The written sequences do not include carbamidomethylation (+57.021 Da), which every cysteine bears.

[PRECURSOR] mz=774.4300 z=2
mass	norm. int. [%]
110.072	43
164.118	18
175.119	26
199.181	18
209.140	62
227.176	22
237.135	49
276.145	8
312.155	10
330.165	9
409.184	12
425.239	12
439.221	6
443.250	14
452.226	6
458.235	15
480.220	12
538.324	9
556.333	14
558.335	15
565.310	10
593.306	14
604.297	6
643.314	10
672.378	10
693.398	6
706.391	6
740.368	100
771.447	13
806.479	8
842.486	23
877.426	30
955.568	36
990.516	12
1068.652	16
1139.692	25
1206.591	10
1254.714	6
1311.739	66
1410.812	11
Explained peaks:
ion	m/z
y1	175.119
y5	558.335
y6	672.378
y7	771.447
y8	842.486
y9	955.568
y10	1068.652
y11	1139.692
y12	1254.714
y13	1311.739
y14	1410.812
b2	237.135
b4	409.184
b5	480.220
b6	593.306
b7	706.391
b3-18	276.145
a2	209.140
a5	452.226
a6	565.310
IL-28 internal	199.181
IL internal	227.176
immonium H	110.072
Suggested sequence: HVGDAILAVNGVNLR
Match confidence: probable, 90%
Competing matches: -
Modified residues: none | Molecular formula: C67H114N22O20 | Theoretical neutral mass: 1546.8580 Da | Explained intensity: 64% | Bonds covered: 11 of 14 | Measured neutral mass: 1546.845 Da

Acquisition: The material is from Homo sapiens. Which fragmentation method? HCD.